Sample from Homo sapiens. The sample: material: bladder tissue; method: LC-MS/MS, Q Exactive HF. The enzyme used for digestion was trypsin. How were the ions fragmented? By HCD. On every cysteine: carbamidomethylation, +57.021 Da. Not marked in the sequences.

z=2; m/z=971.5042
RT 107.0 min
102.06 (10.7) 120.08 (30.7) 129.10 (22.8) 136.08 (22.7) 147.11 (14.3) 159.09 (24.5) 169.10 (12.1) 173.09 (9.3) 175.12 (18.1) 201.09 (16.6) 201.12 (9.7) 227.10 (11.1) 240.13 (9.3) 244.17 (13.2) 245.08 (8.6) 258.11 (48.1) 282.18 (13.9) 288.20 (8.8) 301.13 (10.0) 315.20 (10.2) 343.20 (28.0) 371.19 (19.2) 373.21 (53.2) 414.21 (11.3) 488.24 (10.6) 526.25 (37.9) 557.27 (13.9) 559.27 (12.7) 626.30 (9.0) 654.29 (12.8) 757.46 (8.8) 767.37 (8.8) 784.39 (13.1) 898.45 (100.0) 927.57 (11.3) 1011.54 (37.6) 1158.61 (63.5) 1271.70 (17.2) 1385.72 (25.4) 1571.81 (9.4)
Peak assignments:
ion	m/z
immonium E	102.06
immonium F	120.08
y_1-H2O	129.10
y_1	147.11
immonium W	159.09
a_2	173.09
b_2	201.09
internal PE	227.10
b_3	258.11
internal WN	301.13
a_4	343.20
b_4	371.19
y_3	373.21
internal LWN	414.21
y_4	488.24
internal PLEAD	526.25
b_5	557.27
y_5	559.27
b_6-NH3	654.29
b_7-NH3	767.37
b_7	784.39
y_8	898.45
y_9	1011.54
y_10	1158.61
y_11	1271.70
y_12	1385.72
y_13	1571.81
Putative peptide: AEGLWNLFLPLEADPEK
P(correct): 0.99
Runners-up: none found
Molecular formula: C91H136N20O27 | Precursor mass error: +2.8 ppm | Matched intensity: 81% | Cleavages seen: 12 of 16 | Protein match: Acyl-CoA dehydrogenase family member 10 (ACAD10, Q6JQN1) | Residues: 710-726 | Species: Homo sapiens | Neutral mass: 1940.994 Da | Order not shown by the fragments: A1-E2, P10-E12, P15-E16